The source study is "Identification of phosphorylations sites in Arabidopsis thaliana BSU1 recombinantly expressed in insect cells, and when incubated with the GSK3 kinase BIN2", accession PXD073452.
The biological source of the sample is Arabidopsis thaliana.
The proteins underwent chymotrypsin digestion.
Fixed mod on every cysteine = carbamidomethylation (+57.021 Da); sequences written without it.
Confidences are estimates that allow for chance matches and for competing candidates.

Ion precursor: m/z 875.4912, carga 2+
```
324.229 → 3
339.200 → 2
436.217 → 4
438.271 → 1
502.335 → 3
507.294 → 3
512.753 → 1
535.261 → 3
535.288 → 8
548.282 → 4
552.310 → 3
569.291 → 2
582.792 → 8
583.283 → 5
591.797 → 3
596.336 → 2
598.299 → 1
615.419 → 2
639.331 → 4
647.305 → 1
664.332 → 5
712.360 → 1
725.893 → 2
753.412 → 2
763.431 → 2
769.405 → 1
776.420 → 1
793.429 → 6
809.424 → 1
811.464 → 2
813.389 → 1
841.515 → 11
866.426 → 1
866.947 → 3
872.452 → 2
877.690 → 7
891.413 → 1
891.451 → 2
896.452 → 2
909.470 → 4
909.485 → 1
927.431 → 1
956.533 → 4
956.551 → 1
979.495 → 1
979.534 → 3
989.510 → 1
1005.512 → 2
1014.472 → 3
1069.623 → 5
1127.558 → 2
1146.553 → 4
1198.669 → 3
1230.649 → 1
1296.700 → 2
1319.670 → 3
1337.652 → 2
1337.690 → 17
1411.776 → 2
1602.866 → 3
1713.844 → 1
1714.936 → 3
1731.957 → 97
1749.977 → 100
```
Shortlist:
- QPLNVEIDPEIQKVK (99%)
Modified residues: none; Bond coverage: 8 of 14; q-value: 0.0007; Taxon: Homo sapiens; Neutral mass: 1748.968 Da; Residues whose order the peaks leave open: P2-L3, N4-V5, P9-E10, Q12-K15
Fragment assignments: y4 = 502.335, y5 = 615.419, y7 = 841.515, y8 = 956.533, y9 = 1069.623, y10 = 1198.669, y12 = 1411.776, y14++ = 811.464, b3 = 339.200, b5 = 552.310, b8 = 909.470, b4-NH3 = 436.217, b5-NH3 = 535.288, b6-NH3 = 664.332, b7-H2O = 776.420, b8-H2O = 891.451, b11-H2O = 1230.649, b14-H2O++ = 793.429, p = 1749.977